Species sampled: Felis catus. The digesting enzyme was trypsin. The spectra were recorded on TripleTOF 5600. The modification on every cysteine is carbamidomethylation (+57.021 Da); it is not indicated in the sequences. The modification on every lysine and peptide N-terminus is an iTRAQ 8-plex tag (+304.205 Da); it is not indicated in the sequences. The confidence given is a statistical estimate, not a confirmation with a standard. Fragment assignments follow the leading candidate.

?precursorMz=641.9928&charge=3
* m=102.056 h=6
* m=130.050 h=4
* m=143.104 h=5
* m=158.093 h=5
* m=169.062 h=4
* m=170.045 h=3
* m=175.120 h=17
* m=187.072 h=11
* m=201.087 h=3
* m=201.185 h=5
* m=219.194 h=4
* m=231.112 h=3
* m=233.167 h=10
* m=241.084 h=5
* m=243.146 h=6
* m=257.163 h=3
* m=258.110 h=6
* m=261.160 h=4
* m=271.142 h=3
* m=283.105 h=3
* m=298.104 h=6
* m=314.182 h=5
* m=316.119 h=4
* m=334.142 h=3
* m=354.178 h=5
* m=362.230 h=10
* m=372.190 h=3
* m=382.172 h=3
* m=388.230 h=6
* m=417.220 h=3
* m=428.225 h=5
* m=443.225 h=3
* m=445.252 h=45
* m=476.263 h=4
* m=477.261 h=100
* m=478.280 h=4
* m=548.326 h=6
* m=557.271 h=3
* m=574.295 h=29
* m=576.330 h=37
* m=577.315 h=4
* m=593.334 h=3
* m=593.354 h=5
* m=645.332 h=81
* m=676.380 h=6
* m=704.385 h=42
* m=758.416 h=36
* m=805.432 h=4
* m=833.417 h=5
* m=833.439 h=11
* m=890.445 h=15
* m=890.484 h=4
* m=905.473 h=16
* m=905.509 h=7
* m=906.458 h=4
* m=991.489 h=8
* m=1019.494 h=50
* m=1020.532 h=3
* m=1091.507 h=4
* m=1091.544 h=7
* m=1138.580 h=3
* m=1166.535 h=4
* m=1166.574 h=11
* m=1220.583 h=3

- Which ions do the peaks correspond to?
  477.26: b2; 645.33: y7; 1019.49: b7; 445.25: y5; 704.39: b4; 576.33: b3; 758.42: y8; 574.30: y6; 175.12: y1; 905.47: y9; 890.45: b6; 833.44: b5; 187.07: internal EG; 1166.57: b8; 362.23: b1; 233.17: internal FI-CO; 1091.54: y11; 548.33: a3; 102.06: Imm-E; 388.23: y4; 258.11: internal QE; 158.09: y1-NH3; 428.23: y5-NH3; 314.18: y3-NH3; 169.06: internal EG-H2O; 805.43: a5; 261.16: internal FI; 557.27: y6-NH3; 1220.58: y12; 257.16: y2-NH3; 201.09: internal AE; 271.14: internal GGGV; 334.14: internal GEF

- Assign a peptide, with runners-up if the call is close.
  GDVQEGEFIAEGGGVR (prob. 99%)

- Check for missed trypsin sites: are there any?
  No site was missed.

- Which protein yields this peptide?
  Fibrinogen alpha chain (FGA, P14450), residues 1 to 16.

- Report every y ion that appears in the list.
  y1, y4, y5, y6, y7, y8, y9, y11 and y12.

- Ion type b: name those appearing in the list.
  b1, b2, b3, b4, b5, b6, b7 and b8.